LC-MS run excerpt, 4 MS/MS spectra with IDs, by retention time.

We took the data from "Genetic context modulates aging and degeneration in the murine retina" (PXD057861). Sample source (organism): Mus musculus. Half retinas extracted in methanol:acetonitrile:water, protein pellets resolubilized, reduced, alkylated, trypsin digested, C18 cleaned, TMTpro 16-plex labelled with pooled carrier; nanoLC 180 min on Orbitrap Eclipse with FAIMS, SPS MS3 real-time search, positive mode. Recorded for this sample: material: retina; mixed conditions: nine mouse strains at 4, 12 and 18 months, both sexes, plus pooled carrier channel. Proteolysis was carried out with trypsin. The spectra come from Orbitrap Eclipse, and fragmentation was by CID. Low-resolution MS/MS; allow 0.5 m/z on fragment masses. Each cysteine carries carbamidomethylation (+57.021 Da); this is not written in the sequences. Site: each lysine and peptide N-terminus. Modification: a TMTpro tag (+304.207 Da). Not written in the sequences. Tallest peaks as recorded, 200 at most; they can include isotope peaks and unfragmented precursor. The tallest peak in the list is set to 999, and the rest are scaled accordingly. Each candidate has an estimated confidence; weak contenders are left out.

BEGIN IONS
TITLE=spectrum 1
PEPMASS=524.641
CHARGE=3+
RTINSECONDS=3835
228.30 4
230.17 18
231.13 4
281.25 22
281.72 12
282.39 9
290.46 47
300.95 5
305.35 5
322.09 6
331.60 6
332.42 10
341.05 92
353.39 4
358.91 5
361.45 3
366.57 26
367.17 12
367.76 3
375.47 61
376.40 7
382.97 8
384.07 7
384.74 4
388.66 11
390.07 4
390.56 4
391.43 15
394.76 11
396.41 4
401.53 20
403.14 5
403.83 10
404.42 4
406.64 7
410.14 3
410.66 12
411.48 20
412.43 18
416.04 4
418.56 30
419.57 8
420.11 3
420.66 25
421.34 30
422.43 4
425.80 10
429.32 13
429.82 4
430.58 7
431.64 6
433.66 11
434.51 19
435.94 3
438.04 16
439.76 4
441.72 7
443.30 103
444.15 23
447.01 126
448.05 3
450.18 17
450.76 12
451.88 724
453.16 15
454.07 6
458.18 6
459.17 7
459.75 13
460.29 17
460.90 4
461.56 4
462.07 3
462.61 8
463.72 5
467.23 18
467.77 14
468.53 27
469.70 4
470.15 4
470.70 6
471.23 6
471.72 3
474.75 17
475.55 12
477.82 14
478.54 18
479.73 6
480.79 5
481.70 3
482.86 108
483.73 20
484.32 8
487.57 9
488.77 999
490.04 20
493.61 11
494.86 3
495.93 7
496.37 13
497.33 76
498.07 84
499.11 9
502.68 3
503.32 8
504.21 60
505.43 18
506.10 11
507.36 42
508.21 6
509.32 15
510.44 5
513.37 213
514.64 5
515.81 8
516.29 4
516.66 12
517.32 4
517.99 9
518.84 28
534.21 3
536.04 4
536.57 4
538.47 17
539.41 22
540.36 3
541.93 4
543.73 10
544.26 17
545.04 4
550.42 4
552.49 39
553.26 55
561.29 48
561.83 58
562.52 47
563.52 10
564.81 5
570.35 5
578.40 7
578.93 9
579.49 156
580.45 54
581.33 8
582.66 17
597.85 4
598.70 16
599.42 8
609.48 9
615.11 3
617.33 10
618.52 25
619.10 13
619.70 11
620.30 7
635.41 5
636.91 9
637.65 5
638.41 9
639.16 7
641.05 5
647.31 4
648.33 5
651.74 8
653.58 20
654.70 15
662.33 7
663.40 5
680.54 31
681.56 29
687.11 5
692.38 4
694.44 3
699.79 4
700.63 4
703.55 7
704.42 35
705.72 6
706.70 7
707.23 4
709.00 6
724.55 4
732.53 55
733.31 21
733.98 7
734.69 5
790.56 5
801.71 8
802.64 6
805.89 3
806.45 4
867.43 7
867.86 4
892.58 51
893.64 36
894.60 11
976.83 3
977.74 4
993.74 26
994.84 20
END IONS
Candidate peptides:
* ISLNCTQK (90%)
Modified residues: only the fixed ones; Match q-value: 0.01; Order not fixed by the main ion series: S2-L3, Q7-K8
Assigned peaks: 341.05: y3(2+); 418.56: b1; 419.57: b1 M+1; 447.01: b5(2+); 497.33: b6(2+); 579.49: y2; 580.45: y2 M+1; 618.52: b3; 680.54: y3; 732.53: b4; 892.58: b5; 893.64: b5 M+1; 993.74: b6; 994.84: b6 M+1

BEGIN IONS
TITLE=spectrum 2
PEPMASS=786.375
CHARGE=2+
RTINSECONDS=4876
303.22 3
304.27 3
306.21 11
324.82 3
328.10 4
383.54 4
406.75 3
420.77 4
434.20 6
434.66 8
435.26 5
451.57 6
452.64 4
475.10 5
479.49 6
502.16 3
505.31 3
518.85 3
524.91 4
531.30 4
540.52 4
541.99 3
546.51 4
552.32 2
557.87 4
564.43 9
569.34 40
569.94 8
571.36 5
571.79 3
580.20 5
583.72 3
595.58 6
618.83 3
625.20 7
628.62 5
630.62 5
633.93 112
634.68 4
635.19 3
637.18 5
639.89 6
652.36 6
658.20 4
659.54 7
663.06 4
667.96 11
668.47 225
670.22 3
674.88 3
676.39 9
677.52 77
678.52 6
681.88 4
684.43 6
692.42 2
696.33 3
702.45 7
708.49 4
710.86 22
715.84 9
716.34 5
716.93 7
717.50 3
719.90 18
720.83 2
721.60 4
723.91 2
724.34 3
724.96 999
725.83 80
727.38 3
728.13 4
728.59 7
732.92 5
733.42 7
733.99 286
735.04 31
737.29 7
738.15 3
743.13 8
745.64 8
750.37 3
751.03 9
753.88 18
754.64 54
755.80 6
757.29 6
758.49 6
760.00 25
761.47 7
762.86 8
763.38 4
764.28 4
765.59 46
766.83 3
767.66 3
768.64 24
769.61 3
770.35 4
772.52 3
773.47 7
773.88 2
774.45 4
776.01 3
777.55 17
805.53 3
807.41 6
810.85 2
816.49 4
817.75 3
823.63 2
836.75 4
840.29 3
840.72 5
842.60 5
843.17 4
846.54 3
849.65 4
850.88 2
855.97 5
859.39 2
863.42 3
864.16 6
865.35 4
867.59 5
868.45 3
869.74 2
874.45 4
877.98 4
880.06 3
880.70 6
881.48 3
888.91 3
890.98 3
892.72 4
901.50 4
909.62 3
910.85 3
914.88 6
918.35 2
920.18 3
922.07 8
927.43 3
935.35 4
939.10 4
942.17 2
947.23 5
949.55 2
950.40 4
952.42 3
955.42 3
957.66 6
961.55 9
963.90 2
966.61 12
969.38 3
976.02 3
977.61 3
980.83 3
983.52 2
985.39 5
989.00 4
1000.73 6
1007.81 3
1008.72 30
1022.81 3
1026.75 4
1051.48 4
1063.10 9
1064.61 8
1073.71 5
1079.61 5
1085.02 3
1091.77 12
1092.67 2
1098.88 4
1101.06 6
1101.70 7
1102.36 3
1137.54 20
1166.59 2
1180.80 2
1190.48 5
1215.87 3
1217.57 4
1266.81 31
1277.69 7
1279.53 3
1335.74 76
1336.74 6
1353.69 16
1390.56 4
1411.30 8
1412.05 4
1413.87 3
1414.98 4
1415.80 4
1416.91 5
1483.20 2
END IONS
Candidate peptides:
* TDMIDQEESIS (90%)
Modified residues: only the fixed ones; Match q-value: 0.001; Taxon: Mus musculus; Order not fixed by the main ion series: T1-I4, D5-Q6, S9-S11
Assigned peaks: 765.59: b4; 1008.72: b6; 1137.54: b7; 1266.81: b8; 1335.74: b9-18; 1336.74: b9-18 M+1

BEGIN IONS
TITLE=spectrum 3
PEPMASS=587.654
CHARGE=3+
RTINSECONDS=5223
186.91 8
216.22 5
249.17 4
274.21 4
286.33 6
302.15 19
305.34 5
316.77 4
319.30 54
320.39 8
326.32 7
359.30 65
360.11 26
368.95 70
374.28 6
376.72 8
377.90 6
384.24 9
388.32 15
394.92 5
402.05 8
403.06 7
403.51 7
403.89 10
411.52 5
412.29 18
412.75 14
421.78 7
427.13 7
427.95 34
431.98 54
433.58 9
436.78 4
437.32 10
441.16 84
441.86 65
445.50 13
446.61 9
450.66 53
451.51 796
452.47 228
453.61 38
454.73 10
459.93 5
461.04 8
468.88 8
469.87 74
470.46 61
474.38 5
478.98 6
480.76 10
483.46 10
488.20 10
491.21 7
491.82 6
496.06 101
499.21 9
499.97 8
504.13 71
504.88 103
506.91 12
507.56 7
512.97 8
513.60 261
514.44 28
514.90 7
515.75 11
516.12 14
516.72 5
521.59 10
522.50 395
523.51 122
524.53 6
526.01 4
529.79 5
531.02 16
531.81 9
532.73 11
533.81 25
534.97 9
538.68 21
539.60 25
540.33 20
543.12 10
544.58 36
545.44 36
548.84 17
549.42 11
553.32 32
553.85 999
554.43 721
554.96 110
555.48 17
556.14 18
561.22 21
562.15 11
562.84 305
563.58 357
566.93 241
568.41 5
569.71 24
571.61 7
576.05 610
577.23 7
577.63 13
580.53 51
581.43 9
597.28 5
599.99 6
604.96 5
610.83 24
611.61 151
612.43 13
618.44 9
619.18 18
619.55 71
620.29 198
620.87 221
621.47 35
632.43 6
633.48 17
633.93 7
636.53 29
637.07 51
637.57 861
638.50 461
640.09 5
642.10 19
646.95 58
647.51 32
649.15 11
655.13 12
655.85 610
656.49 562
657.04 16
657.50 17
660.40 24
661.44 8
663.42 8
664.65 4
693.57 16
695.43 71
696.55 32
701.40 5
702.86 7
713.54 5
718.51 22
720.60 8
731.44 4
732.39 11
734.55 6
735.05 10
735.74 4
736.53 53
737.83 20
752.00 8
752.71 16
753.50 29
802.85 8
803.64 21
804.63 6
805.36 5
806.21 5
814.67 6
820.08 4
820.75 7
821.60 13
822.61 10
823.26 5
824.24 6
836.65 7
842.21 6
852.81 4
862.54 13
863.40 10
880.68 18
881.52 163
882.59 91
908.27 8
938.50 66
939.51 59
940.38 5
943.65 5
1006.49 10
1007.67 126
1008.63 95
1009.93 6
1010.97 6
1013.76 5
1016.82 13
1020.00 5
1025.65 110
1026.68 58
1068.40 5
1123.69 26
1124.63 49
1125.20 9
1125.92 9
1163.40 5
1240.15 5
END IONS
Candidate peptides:
* FQDWGSVDAK (99%)
Modified residues: only the fixed ones; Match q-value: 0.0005; Taxon: Mus musculus; Order not fixed by the main ion series: F1-Q2
Assigned peaks: 319.30: y3(2+); 368.95: y4(2+); 441.16: y6(2+); 451.51: y1; 469.87: b5(2+); 513.60: b6(2+); 522.50: y2; 523.51: y2 M+1; 553.85: b7-18(2+); 562.84: b7(2+); 580.53: b2; 581.43: b2 M+1; 611.61: b8-18(2+); 619.55: y3-18; 620.29: b8(2+); 637.57: y3; 638.50: y3 M+1; 695.43: b3; 696.55: b3 M+1; 718.51: y4-18; 736.53: y4; 881.52: b4; 882.59: b4 M+1; 938.50: b5; 1007.67: b6-18; 1008.63: b6-18 M+1; 1025.65: b6; 1026.68: b6 M+1; 1124.63: b7

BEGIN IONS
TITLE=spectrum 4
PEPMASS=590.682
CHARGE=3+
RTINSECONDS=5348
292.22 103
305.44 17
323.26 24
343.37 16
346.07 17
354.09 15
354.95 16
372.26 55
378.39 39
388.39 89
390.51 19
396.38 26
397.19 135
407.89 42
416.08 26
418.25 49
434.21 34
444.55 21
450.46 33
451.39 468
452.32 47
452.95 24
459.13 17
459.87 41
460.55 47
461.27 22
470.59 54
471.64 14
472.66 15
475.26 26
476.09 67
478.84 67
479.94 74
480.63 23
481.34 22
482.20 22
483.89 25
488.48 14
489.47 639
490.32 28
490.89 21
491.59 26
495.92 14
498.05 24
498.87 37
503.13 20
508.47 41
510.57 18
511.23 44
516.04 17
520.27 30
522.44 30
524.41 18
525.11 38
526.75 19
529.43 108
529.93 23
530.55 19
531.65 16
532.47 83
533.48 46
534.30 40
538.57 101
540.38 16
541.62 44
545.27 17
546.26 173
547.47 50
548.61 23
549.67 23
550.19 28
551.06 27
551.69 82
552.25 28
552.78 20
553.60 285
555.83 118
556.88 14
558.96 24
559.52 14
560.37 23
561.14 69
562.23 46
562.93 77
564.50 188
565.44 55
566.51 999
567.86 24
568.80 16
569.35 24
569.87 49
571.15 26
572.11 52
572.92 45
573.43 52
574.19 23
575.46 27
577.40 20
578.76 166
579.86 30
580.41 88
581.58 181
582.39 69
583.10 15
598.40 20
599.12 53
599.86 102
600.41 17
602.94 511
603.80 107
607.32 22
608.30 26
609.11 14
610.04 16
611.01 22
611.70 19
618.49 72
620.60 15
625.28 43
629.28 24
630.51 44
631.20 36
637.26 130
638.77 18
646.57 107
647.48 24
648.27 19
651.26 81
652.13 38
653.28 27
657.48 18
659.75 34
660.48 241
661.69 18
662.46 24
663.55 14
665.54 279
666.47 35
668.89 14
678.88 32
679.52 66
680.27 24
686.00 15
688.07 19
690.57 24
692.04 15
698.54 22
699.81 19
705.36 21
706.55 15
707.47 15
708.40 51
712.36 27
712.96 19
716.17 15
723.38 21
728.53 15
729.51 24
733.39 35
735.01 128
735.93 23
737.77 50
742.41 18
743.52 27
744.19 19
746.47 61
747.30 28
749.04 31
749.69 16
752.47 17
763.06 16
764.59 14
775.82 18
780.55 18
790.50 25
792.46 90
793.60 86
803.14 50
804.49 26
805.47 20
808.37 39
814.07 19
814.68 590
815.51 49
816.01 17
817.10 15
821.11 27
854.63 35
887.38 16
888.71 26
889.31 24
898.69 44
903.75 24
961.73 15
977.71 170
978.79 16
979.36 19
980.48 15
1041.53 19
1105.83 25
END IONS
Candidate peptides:
* ILDPAYQVDK (99%)
Modified residues: only the fixed ones; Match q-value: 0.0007; Taxon: Mus musculus; Order not fixed by the main ion series: I1-D3
Assigned peaks: 451.39: y1; 452.32: y1 M+1; 489.47: b6(2+); 553.60: b7(2+); 566.51: y2; 602.94: b8(2+); 646.57: b3; 647.48: b3 M+1; 660.48: b9(2+); 665.54: y3; 666.47: y3 M+1; 743.52: b4; 793.60: y4; 814.68: b5; 815.51: b5 M+1; 977.71: b6; 978.79: b6 M+1; 1105.83: b7